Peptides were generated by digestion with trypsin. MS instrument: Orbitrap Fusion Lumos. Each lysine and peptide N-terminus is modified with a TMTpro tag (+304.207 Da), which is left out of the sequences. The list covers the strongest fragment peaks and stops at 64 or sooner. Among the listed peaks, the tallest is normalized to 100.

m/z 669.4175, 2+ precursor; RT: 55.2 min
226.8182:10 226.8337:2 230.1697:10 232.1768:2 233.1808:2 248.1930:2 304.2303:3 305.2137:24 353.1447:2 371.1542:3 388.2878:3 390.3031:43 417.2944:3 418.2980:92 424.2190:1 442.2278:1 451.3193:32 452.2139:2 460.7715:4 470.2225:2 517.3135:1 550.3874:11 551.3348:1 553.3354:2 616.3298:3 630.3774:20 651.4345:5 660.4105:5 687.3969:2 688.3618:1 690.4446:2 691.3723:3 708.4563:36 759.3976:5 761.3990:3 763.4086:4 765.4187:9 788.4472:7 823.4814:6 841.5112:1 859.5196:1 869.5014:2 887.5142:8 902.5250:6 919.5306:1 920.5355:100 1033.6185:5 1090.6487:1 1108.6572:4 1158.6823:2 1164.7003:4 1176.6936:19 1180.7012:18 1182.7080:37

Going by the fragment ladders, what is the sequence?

The 2+ precursor ion, m/z 669.4175, has neutral mass 1336.820 Da.

y ladder from the C-terminus, baseline water + proton = 19.018:
y1 451.3193: +432.3015 = K(+304.21)
y2 550.3874: +99.0681 = V
y3 651.4345: +101.0471 = T
y4 708.4563: +57.0218 = G
y5 823.4814: +115.0251 = D
y6 920.5355: +97.0541 = P
The gap from the last y ion to the whole peptide (MH+) is 417.29, which corresponds to L/I with the terminal +304.21

b ladder from the N-terminus, baseline proton = 1.007:
b1 418.2980: +417.2907 = L/I with the terminal +304.21
b3 630.3774: +212.0794 = possibly D + P
b4 687.3969: +57.0195 = G
b5 788.4472: +101.0503 = T
b6 887.5142: +99.0670 = V
Whole peptide (MH+, less water) minus the last b ion: 432.30 = K(+304.21)

Spectrum assigned to LPDGTVK (calc. 1336.821 Da). The ladders do not distinguish L from I.

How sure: near certain, 99%
Peaks accounted for: 305.2137 whole tag, 371.1542 int(PDGT), 390.3031 a(1), 418.2980 b(1), 451.3193 y(1), 460.7715 y(6)^2, 470.2225 int(PDGTV), 550.3874 y(2), 630.3774 b(3), 651.4345 y(3), 660.4105 precursor-H2O^2, 687.3969 b(4), 690.4446 y(4)-H2O, 708.4563 y(4), 788.4472 b(5), 823.4814 y(5), 859.5196 a(6), 869.5014 b(6)-H2O, 887.5142 b(6), 902.5250 y(6)-H2O, 920.5355 y(6)